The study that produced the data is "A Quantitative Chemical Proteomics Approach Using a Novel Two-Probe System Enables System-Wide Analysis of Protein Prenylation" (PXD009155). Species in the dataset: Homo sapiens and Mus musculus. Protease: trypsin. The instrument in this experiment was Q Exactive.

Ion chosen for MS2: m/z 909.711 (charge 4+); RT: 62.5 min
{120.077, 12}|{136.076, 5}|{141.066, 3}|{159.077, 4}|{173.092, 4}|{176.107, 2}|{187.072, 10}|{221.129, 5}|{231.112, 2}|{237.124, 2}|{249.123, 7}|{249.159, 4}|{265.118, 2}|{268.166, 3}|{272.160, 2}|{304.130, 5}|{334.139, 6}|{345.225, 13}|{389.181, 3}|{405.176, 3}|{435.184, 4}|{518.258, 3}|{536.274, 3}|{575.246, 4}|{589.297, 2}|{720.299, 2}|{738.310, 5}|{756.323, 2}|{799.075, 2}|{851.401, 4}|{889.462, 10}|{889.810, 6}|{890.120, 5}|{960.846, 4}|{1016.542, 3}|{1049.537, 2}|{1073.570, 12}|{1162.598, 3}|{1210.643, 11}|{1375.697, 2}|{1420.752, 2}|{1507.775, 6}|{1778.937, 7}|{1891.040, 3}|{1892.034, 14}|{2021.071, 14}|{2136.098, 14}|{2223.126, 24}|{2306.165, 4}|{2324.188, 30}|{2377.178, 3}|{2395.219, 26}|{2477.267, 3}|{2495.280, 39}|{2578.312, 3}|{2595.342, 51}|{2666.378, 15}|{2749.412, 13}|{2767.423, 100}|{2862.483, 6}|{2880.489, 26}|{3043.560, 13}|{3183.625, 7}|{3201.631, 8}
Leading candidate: GEFTGTYITAVTATSNEIKESPLH[Carbamidomethyl]GTQNTINKR (15%); GEFTGTYITAVTATSNEIKESPLHGTQNTINK[Carbamidomethyl]R (10%); GEFTGTYITAVTATSNEIK[Carbamidomethyl]ESPLHGTQNTINKR (10%)
Matched peaks (best match):
y25	2767.423
y23	2595.342
y20	2324.188
y21	2395.219
y26	2880.489
y19	2223.126
y24	2666.378
y18	2136.098
y27	3043.560
y25-H2O	2749.412
y24+++	889.462
b2	187.072
y29	3201.631
y29-H2O	3183.625
internal FT	249.123
b3	334.139
y26-H2O	2862.483
b7-H2O	738.310
imm. Y	136.076
internal FT-CO	221.129
b4	435.184
b8-H2O	851.401
y20-H2O	2306.165
a2	159.077
b6-H2O	575.246
y26+++	960.846
internal TA	173.092
y21-H2O	2377.178
y20++	1162.598
y23-NH3	2578.312
internal TAV	272.160
internal FT-H2O	231.112
y21+++	799.075
y25-NH3++	1375.697
b7	756.323
internal TY-CO	237.124
internal TY	265.118